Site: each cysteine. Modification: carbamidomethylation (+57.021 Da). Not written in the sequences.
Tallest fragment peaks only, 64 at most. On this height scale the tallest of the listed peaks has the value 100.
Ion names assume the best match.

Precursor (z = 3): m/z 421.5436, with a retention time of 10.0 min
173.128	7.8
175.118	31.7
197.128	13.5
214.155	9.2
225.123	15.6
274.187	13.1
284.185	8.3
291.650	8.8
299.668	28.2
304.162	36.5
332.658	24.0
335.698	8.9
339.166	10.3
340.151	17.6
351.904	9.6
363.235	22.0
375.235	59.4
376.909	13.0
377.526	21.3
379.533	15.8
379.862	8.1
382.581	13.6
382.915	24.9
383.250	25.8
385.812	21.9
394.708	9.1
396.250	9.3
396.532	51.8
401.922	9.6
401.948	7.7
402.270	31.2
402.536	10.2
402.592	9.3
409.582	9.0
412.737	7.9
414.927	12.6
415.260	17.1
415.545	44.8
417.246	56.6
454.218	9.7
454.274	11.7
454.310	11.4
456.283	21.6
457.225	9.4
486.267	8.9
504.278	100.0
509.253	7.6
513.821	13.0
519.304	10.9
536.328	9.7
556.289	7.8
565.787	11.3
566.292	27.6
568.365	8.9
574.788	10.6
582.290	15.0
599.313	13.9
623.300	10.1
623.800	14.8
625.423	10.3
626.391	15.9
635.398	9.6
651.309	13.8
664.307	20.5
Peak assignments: y1 +R (175.118); y2 +E (304.162); y3 +I (417.246); y4 +S (504.278); y5 +C (664.307); y5 2+ (332.658); b4 (599.313); y4-H2O (486.267); b2-NH3 (225.123); b3-H2O (339.166); b3-NH3 (340.151); b4-NH3 (582.290); b4-NH3 2+ (291.650); a2 (214.155); parent-H2O 3+ (415.545)
Best hit: QLDK[GG]CSIER (0.98)
Formula: C50H87N17O19S
Monoisotopic mass: 1261.6085 Da
Precursor error: +0.4 ppm
Matched intensity: 36%
Protein: MORC family CW-type zinc finger protein 3 (MORC3, Q14149)
Stretches of unproven order: Q1-K4

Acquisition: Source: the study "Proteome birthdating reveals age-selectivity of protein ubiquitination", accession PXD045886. Species of origin: Homo sapiens. The sample: treatment: vehicle (DMSO). Digestion of the proteins employed trypsin. The measurements used Orbitrap Fusion Lumos as the mass spectrometer and HCD for fragmentation.